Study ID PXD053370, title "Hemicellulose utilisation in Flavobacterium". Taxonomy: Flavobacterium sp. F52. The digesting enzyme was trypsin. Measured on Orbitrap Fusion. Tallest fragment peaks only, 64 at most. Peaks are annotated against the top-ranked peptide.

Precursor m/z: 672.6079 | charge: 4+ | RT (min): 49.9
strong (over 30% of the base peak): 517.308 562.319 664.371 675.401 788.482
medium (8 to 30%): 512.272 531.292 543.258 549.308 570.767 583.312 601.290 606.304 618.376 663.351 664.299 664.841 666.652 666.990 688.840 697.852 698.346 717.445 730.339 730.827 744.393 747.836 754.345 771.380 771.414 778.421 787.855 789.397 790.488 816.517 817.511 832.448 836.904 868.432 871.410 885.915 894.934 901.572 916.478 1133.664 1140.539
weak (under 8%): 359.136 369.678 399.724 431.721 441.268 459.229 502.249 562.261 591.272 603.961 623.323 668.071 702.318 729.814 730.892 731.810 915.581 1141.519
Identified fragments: y5 at 562.319, y6 at 675.401, y7 at 788.482, y8 at 901.572, b4 at 441.268, b16^2 at 836.904, b9-18 at 868.432
Call: VIVESTGEAHISSTFNNIIISLTNK
Estimated confidence: 90%
Calculated mass: 2686.4178 Da | Explained intensity: 29% | Precursor neutral mass: 2686.402 Da | Order not shown by the fragments: V1-E4, S5-N16, S21-K25